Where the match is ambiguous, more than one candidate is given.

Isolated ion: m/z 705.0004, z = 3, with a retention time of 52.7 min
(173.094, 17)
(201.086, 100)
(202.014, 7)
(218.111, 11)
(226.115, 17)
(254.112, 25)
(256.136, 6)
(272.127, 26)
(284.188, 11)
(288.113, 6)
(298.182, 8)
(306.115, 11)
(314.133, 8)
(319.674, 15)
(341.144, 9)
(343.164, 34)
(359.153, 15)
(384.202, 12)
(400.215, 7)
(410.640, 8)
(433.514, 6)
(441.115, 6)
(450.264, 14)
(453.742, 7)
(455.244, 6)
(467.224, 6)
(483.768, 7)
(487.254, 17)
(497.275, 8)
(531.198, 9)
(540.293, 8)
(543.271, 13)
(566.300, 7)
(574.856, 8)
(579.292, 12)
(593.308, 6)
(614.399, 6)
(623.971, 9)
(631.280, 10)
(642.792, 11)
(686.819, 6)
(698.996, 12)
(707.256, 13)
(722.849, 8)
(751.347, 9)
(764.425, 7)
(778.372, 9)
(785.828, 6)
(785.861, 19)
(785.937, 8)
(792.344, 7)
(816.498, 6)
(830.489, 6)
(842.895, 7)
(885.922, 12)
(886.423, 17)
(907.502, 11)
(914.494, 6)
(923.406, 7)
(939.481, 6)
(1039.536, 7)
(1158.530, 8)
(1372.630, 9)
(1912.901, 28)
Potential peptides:
#1 AEAASLAQSAGHEDWEVVSR (90%)
PTMs: none; Bond coverage: 5 of 19; Source protein: Starch-binding domain-containing protein 1 (Stbd1, Q5FVN1); Residues: 170-189; Species: Rattus norvegicus; Measured neutral mass: 2111.979 Da; Stretches of unproven order: A1-E2, S5-L6, A7-S9, A10-R20
Fragment assignments: a2 (173.09); b2 (201.09); b3-H2O (254.11); b3 (272.13); b4 (343.16); EAAS internal (359.15); SLAQ internal (400.22); b6 (543.27); y11++ (642.79); parent-H2O+++ (699.00); y14++ (785.86); y16++ (885.92); y16++ 13C (886.42); y18 (1912.90)

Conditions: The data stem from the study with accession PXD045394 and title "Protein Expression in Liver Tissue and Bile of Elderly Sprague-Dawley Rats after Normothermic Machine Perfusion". The analysed material came from Rattus norvegicus. Sample conditions: strain: Sprague-Dawley; material: liver tissue. The enzyme used for digestion was trypsin. The instrument used was impact II.